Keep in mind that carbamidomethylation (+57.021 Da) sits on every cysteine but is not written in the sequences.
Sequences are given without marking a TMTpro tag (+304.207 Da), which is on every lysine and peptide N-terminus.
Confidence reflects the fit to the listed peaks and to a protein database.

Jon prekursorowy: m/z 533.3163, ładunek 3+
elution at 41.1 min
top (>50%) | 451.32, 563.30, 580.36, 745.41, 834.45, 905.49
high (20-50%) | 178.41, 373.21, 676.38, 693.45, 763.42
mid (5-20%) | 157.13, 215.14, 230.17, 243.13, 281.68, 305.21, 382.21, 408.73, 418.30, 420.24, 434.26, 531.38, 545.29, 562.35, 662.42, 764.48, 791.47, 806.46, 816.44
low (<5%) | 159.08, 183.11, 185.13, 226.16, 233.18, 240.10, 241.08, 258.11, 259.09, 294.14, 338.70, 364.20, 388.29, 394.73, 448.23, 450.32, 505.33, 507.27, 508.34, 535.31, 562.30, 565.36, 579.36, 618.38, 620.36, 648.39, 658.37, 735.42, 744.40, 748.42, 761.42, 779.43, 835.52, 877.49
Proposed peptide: EELSAALEK (0.99)
Mods: only the fixed ones
Mass error: +3.2 ppm
Intensity explained: 74%
Cleavages seen: 8 of 8
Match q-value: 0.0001
Protein's organism: Homo sapiens
Measured neutral mass: 1596.927 Da
Fragment matches: {"y2": 580.36, "y1": 451.32, "b4-H2O": 745.41, "b6": 905.49, "b2": 563.30, "b5": 834.45, "b4": 763.42, "y3": 693.45, "b3": 676.38, "b1": 434.26, "y2-H2O": 562.35, "b5-H2O": 816.44, "internal-AL-CO": 157.13, "y4": 764.48, "internal-EL-CO": 215.14, "cleaved tag": 305.21, "y2-H2O++": 281.68, "a5": 806.46, "internal-EL": 243.13, "b2-H2O": 545.29, "a6": 877.49, "a3": 648.39, "a2": 535.31, "b3-H2O": 658.37, "y5": 835.52, "y1++": 226.16, "a4": 735.42, "internal-SA": 159.08, "internal-AL": 185.13}

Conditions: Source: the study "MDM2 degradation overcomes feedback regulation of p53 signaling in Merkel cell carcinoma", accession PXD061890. The sample was prepared from Homo sapiens. Peptides were produced with trypsin as the protease. Setup: Orbitrap Fusion Lumos, HCD.